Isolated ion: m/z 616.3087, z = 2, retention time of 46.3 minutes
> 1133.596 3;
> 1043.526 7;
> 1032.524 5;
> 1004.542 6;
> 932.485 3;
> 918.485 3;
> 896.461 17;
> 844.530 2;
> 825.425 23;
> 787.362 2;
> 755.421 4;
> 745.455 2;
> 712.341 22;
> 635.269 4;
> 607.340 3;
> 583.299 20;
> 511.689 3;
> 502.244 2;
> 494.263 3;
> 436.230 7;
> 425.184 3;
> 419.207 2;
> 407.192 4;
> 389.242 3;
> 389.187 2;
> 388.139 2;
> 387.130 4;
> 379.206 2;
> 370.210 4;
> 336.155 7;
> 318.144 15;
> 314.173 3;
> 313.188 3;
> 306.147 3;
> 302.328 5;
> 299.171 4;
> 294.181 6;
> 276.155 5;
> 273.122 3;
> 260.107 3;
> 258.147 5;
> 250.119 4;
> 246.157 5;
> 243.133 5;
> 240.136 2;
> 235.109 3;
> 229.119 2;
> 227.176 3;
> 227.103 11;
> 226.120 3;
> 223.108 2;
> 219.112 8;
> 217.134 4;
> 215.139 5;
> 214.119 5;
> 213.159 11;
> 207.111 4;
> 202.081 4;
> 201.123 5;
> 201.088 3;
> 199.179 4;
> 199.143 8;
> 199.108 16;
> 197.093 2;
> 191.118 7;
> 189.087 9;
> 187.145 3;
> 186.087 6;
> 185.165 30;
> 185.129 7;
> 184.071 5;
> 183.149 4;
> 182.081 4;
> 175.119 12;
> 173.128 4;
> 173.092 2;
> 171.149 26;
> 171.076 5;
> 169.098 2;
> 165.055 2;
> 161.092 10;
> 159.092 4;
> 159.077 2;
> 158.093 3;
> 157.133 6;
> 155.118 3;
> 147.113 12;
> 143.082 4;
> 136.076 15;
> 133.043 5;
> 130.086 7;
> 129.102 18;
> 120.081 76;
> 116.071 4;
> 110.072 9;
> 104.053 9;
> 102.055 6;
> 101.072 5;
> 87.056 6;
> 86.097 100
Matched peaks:
- y1 +R, 175.12
- y3 +GF, 379.21
- y4 +G, 436.23
- y5 +F, 583.30
- y6 +E, 712.34
- y7 +L, 825.43
- y8 +A, 896.46
- y9 +F, 1043.53
- b2 +TS, 189.09
- b3 +F, 336.16
- b4 +A, 407.19
- y1-NH3, 158.09
- y4-NH3, 419.21
- b2-H2O, 171.08
- b3-H2O, 318.14
- a2, 161.09
- internal-AL-CO, 157.13
- internal-AL, 185.13
- internal-FA-CO, 191.12
- internal-SF-CO, 207.11
- internal-LE-CO, 215.14
- internal-FA, 219.11
- internal-SF, 235.11
- internal-LE, 243.13
- internal-SFA, 306.15
- internal-ALE, 314.17
- imm. L/I, 86.10
- imm. E, 102.06
- imm. F, 120.08
What it could be: {"TSFALEFGGFR": 0.99}
Modifications: none; Chemical formula: C58H82N14O16; Calculated monoisotopic mass: 1230.6033 Da; Error: -0.4 ppm; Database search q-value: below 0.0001

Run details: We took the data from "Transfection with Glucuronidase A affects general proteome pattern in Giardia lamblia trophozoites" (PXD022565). The sample was obtained from Giardia duodenalis assemblage B. Recorded for this sample: strain: WBC6; material: trophozoites; genotype: wild type (untransfected); medium: modified TYI-S-33. Proteins were subjected to digestion with trypsin. Peptides were fragmented with HCD and the spectra were recorded on Q Exactive HF.